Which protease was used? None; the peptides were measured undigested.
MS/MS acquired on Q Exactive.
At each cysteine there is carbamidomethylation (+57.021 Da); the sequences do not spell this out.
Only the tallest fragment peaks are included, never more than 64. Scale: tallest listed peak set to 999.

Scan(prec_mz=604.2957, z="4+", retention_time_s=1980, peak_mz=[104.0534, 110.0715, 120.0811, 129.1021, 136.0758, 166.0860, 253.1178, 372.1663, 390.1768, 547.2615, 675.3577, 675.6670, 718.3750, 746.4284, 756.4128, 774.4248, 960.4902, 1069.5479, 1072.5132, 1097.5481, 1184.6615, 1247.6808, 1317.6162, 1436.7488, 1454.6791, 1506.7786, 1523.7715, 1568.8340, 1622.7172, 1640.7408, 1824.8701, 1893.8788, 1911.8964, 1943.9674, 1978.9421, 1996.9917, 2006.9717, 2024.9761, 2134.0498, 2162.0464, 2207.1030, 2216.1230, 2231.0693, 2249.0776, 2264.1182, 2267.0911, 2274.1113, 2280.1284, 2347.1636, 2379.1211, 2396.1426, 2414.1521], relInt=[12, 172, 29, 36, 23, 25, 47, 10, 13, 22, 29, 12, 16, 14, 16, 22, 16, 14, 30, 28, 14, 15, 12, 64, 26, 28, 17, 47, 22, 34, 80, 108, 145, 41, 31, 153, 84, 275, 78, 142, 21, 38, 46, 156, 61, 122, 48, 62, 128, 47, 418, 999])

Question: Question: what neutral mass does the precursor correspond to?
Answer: By the relation M = (m/z − 1.00728) × 4, M is 2413.154 Da.

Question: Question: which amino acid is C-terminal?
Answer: F, phenylalanine.

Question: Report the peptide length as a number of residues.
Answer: 22 residues.

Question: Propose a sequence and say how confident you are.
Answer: FRGGEKVGEHNGGRDLDSLHSF
How sure: 99%
Competing matches: none

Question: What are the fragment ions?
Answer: parent = 2414.1521, b19 = 2024.9761, imm(H) = 110.0715, b21 = 2249.0776, a19 = 1996.9917, b18 = 1911.8964, b20 = 2162.0464, y21 = 2267.0911, b18-H2O = 1893.8788, b19-H2O = 2006.9717, b17 = 1824.8701, a20 = 2134.0498, y2 = 253.1178, b21-H2O = 2231.0693, y15 = 1640.7408, y18-H2O = 1978.9421, y9-NH3 = 1072.5132, imm(F) = 120.0811, b6 = 675.3577, b10 = 1097.5481, y13 = 1454.6791, y1 = 166.0860, y15-H2O = 1622.7172, b7 = 774.4248, b5 = 547.2615, b9 = 960.4902, b7-H2O = 756.4128, a10 = 1069.5479, a7 = 746.4284, y3 = 390.1768, y12 = 1317.6162, b19 3+ = 675.6670, y3-H2O = 372.1663

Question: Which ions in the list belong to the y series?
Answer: y1, y2, y3, y12, y13, y15 and y21.

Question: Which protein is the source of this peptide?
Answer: Thioredoxin domain-containing protein 5 (Txndc5, Q91W90), residues 387 to 408.

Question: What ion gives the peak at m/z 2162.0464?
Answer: m/z 2162.0464 = b20; the first 20 residues (FRGGEKVGEHNGGRDLDSLH), charge 1+.

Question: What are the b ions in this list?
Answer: b5, b6, b7, b9, b10, b17, b18, b19, b20 and b21.